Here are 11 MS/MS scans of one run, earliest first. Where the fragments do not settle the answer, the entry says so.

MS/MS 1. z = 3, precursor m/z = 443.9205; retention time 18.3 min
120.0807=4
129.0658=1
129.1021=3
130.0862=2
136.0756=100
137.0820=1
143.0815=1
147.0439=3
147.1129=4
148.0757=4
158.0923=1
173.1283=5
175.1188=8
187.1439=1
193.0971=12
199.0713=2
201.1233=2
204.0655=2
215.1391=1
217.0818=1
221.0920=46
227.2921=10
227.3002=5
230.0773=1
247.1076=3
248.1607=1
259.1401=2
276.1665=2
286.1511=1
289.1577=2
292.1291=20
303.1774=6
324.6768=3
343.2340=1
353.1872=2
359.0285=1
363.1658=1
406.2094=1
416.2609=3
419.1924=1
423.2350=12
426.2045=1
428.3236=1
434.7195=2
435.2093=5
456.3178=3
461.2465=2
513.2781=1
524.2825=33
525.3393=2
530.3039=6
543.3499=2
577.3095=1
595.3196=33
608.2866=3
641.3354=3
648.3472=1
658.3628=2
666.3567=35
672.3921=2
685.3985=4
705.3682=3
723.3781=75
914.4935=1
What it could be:
1) KLTISEQNIQR: fairly high, 90%
Calculated monoisotopic mass: 1328.7412 Da
Ion assignments:
158.0923 → y1-NH3
175.1188 → y1
286.1511 → y2-NH3
303.1774 → y2
343.2340 → b3
416.2609 → y3
428.3236 → a4
456.3178 → b4
513.2781 → y4-NH3
525.3393 → b5-H2O
530.3039 → y4
543.3499 → b5
641.3354 → y5-NH3
658.3628 → y5
672.3921 → b6
914.4935 → b8
Probably mixed in: YGAATFTR/2 at m/z 443.72, with b2 221.0920, y2 276.1665, b3 292.1291, b4 363.1658, y3 423.2350, y4 524.2825, y5 595.3196, y6 666.3567, y7 723.3781

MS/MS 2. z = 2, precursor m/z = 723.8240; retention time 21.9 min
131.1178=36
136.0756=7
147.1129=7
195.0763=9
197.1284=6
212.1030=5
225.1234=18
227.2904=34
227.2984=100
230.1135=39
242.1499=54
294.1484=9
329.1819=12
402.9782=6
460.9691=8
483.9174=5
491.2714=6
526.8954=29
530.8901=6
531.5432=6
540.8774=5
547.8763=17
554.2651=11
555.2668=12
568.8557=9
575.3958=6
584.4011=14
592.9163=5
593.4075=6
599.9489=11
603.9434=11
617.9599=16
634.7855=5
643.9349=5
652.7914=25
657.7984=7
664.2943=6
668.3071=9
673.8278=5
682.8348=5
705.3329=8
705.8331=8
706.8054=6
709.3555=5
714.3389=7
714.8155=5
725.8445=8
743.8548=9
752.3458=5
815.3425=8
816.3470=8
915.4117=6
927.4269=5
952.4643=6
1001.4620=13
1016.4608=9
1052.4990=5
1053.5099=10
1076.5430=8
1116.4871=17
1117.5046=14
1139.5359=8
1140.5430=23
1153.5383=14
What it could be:
1) TQTDYENSLTM(+15.99)K: fairly high, 90%
Calculated monoisotopic mass: 1445.6344 Da
Ion assignments:
136.0756 → imm. Y
147.1129 → y1
212.1030 → b2-H2O
230.1135 → b2
294.1484 → y2
664.2943 → y11-H2O++
709.3555 → y6
714.8155 → p-H2O++
1001.4620 → y8
1116.4871 → y9
1153.5383 → y10-CH4SO
Probably mixed in: LQSTTVM(+15.99)NPYM(+15.99)K/2 at m/z 722.84, with b2 242.1499, b3 329.1819, y4 554.2651, y5 668.3071, y6 815.3425

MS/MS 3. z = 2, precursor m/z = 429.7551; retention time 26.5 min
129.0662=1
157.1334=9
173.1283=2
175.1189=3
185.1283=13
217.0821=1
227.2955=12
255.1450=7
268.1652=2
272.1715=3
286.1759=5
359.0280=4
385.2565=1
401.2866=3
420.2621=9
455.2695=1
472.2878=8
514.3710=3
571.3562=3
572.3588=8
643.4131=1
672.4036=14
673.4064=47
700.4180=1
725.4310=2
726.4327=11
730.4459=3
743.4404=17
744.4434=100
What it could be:
1) GASEIILR: fairly high, 90%
Calculated monoisotopic mass: 857.4971 Da
Ion assignments:
129.0662 → b2
175.1189 → y1
401.2866 → y3
514.3710 → y4
643.4131 → y5
730.4459 → y6

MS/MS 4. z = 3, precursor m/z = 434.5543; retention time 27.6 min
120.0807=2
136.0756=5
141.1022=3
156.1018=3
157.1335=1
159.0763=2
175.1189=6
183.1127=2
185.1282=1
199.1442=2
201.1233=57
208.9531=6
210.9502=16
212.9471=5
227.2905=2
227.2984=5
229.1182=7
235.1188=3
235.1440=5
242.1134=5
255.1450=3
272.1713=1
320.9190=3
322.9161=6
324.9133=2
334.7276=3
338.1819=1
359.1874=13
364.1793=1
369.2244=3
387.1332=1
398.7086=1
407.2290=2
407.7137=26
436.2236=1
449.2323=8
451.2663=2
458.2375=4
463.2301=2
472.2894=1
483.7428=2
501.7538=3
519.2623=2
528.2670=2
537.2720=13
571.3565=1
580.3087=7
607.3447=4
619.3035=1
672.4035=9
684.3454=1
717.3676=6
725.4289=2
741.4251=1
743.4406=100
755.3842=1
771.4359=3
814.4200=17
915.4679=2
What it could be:
1) DIASTPHELYR: high, 99%
Calculated monoisotopic mass: 1300.6412 Da
Ion assignments:
136.0756 → imm. Y
157.1335 → internal-IA-CO
159.0763 → internal-AS
175.1189 → y1
185.1282 → internal-IA
201.1233 → a2
229.1182 → b2
235.1188 → internal-PH
338.1819 → y2
359.1874 → y5++
398.7086 → y6-H2O++
407.7137 → y6++
449.2323 → y7-H2O++
451.2663 → y3
458.2375 → y7++
501.7538 → y8++
528.2670 → y9-H2O++
537.2720 → y9++
580.3087 → y4
717.3676 → y5
814.4200 → y6
915.4679 → y7

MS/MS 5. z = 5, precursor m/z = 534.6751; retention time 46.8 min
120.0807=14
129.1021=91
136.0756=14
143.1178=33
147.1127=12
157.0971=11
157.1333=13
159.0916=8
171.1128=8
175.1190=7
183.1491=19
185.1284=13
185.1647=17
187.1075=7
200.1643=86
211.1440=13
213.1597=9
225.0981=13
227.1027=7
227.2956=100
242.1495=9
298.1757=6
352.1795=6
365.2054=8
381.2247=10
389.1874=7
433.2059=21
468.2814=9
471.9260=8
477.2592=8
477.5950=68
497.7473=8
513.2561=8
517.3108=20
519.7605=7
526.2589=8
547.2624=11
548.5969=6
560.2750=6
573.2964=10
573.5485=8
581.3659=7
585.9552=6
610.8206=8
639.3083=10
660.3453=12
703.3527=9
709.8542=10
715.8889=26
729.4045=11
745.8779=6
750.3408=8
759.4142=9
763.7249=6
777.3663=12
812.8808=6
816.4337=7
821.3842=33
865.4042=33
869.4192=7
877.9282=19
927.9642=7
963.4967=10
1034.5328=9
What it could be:
1) GVSHPPQIVLPIHNWEPEEEPHK: fairly high, 90%
Calculated monoisotopic mass: 2668.3398 Da
Ion assignments:
129.1021 → a2
147.1127 → y1
157.0971 → b2
159.0916 → imm. W
352.1795 → b7++
381.2247 → y3
433.2059 → y7++
639.3083 → y5
703.3527 → b7
750.3408 → y6-H2O
777.3663 → internal-PIHNWE
816.4337 → b8
821.3842 → y13++
865.4042 → y7
869.4192 → y14-NH3++
877.9282 → y14++

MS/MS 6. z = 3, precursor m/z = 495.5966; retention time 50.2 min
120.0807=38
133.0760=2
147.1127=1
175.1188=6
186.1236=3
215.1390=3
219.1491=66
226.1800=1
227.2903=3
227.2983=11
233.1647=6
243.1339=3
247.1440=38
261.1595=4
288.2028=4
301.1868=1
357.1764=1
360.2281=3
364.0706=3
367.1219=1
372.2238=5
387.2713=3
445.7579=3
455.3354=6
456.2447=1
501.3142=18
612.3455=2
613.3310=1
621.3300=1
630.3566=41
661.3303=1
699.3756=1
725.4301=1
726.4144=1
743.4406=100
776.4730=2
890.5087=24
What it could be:
1) SGVFHVEGLDLSPK: low, 60%
2) anything else: low, 40%
Ion assignments:
120.0807 → imm. F
147.1127 → y1
621.3300 → y11++
699.3756 → y13++
Probably mixed in: VFLENVIR/2 at m/z 495.29, with y1 175.1188, b2 247.1440, y2 288.2028, b3 360.2281, y3 387.2713, y4 501.3142, y5 630.3566, y6 743.4406, y7 890.5087

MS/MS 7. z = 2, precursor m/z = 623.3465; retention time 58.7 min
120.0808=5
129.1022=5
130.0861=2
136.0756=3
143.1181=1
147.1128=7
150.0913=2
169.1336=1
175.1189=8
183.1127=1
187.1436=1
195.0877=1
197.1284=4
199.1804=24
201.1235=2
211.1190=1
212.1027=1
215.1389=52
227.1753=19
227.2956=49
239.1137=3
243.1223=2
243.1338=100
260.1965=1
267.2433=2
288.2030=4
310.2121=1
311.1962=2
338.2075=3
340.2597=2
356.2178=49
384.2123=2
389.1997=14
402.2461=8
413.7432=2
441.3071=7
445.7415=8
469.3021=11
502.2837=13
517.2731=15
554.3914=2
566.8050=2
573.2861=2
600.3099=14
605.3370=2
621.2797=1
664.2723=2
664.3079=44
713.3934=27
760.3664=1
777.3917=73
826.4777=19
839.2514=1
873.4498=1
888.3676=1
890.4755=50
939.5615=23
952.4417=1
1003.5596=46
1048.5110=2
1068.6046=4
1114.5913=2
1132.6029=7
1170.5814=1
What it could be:
1) LELLLM(+15.99)DNLR: high, 99%
Calculated monoisotopic mass: 1244.6799 Da
Ion assignments:
175.1189 → y1
199.1804 → internal-LL-CO
215.1389 → a2
227.1753 → internal-LL
243.1338 → b2
288.2030 → y2
338.2075 → b3-H2O
340.2597 → internal-LLL
356.2178 → b3
389.1997 → y6++
402.2461 → y3
413.7432 → y7-CH4SO++
441.3071 → a4
445.7415 → y7++
469.3021 → b4
502.2837 → y8++
517.2731 → y4
566.8050 → y9++
600.3099 → y5-CH4SO
664.3079 → y5
713.3934 → y6-CH4SO
760.3664 → y6-NH3
777.3917 → y6
826.4777 → y7-CH4SO
873.4498 → y7-NH3
890.4755 → y7
939.5615 → y8-CH4SO
1003.5596 → y8
1068.6046 → y9-CH4SO
1114.5913 → y9-H2O
1132.6029 → y9

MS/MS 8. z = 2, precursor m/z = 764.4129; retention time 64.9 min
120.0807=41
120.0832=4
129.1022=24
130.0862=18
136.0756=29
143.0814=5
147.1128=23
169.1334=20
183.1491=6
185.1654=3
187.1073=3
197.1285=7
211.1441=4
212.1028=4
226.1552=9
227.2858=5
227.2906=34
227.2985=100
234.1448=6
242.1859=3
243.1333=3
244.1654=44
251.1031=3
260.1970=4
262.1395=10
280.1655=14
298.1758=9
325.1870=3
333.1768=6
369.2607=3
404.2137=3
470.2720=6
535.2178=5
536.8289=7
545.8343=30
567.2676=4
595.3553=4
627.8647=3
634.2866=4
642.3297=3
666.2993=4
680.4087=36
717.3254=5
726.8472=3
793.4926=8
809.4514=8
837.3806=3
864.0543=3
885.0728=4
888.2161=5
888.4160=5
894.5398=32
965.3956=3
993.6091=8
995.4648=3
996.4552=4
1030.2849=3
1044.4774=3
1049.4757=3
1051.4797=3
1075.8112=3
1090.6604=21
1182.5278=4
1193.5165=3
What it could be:
1) (-17.03)-QYYPVTIPLHVSK: high, 99%
Calculated monoisotopic mass: 1526.8133 Da
Ion assignments:
129.1022 → y1-H2O
130.0862 → y1-NH3
136.0756 → imm. Y
147.1128 → y1
234.1448 → y2
280.1655 → internal-PVT-H2O
298.1758 → internal-PVT
470.2720 → y4
535.2178 → b4
536.8289 → y10-H2O++
545.8343 → y10++
634.2866 → b5
680.4087 → y6
717.3254 → b6-H2O
793.4926 → y7
894.5398 → y8
993.6091 → y9
1090.6604 → y10

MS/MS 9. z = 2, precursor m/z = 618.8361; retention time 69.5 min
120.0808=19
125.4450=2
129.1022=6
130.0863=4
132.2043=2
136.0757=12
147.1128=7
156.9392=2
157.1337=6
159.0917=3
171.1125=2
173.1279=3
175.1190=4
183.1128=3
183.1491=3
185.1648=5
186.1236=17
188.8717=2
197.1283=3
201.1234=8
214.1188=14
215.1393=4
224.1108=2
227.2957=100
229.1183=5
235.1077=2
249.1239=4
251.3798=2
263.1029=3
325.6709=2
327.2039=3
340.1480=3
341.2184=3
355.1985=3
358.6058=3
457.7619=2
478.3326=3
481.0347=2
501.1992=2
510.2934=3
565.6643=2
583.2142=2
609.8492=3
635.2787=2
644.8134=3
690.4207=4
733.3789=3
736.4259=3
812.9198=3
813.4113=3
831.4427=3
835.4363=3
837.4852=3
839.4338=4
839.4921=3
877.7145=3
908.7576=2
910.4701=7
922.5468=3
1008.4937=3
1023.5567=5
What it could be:
1) NVIALLDGFM(+15.99)K: fairly high, 90%
Calculated monoisotopic mass: 1235.6584 Da
Ion assignments:
120.0808 → imm. F
129.1022 → y1-H2O
130.0863 → y1-NH3
147.1128 → y1
186.1236 → a2
214.1188 → b2
327.2039 → b3
839.4338 → y7
910.4701 → y8
1023.5567 → y9

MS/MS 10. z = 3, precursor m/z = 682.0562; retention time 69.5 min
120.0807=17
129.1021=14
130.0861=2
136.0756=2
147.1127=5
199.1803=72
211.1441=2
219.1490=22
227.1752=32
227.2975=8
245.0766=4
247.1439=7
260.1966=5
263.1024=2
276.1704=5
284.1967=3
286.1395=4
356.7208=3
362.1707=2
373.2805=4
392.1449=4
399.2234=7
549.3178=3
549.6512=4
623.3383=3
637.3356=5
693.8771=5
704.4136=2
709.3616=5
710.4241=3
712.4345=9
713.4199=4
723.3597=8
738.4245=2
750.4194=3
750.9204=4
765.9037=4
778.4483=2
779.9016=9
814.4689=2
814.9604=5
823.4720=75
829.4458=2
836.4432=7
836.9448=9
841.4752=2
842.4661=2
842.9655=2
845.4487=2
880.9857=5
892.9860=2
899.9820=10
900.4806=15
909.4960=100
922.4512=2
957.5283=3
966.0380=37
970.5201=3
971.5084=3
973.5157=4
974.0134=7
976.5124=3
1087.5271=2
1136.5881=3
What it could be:
1) ILGDPEALRDLLNNHILK: high, 99%
Calculated monoisotopic mass: 2043.1477 Da
Ion assignments:
129.1021 → y1-H2O
130.0861 → y1-NH3
147.1127 → y1
199.1803 → a2
227.1752 → b2
260.1966 → y2
284.1967 → b3
286.1395 → internal-LGD
373.2805 → y3
399.2234 → b4
710.4241 → y12++
738.4245 → y6
814.4689 → y14-H2O++
814.9604 → y14-NH3++
823.4720 → y14++
836.4432 → b15++
836.9448 → b15++ iso1
880.9857 → y15++
892.9860 → b16++
909.4960 → y16++
957.5283 → y17-NH3++
966.0380 → y17++
Probably mixed in: VFDEFKPLVEEPQNLIK/3 at m/z 682.37, with b2 247.1439, b3 362.1707, y6 712.4345, y7 841.4752, y8 970.5201, b8 976.5124

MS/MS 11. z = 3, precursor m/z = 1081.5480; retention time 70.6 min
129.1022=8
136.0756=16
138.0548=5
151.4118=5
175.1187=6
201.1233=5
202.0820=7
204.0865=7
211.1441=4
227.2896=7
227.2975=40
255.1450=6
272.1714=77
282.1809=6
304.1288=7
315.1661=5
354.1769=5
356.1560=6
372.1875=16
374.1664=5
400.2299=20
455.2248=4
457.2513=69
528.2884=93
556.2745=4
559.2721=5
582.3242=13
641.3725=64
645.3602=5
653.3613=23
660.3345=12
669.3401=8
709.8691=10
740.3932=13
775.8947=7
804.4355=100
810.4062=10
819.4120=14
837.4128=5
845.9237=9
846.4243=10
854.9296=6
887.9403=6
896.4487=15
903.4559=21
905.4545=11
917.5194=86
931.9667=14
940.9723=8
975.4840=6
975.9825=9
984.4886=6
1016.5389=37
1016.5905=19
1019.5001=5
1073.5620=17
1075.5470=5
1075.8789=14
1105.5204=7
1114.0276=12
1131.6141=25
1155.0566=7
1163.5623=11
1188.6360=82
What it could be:
1) KNEPLASYLGYTVNSATASSGDVLYIAGQPR: high, 99%
Calculated monoisotopic mass: 3241.6255 Da
Ion assignments:
136.0756 → imm. Y
175.1187 → y1
201.1233 → internal-TV
202.0820 → internal-NS
211.1441 → internal-PL
255.1450 → y2-NH3
272.1714 → y2
282.1809 → internal-PLA
315.1661 → internal-TVN
354.1769 → b3-H2O
372.1875 → b3
374.1664 → internal-NSAT
400.2299 → y3
457.2513 → y4
528.2884 → y5
582.3242 → b5
641.3725 → y6
645.3602 → internal-PLASYL
653.3613 → b6
660.3345 → b12-H2O++
669.3401 → b12++
709.8691 → b13-H2O++
740.3932 → b7
775.8947 → b14++
804.4355 → y7
810.4062 → b15-H2O++
819.4120 → b15++
845.9237 → b16-H2O++
846.4243 → b16-NH3++
854.9296 → b16++
896.4487 → b17-H2O++
903.4559 → b8
905.4545 → b17++
917.5194 → y8
931.9667 → b18-H2O++
940.9723 → b18++
975.4840 → b19-H2O++
975.9825 → b19-NH3++
984.4886 → b19++
1016.5389 → b9
1016.5905 → y9
1019.5001 → b20-NH3++
1073.5620 → b10
1075.5470 → p-H2O+++
1075.8789 → p-NH3+++
1105.5204 → b22-NH3++
1114.0276 → b22++
1131.6141 → y10
1155.0566 → b23-NH3++
1163.5623 → b23++
1188.6360 → y11

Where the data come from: This one is from Homo sapiens. Digestion was done with trypsin. Instrument and fragmentation method: Orbitrap Exploris 480, HCD.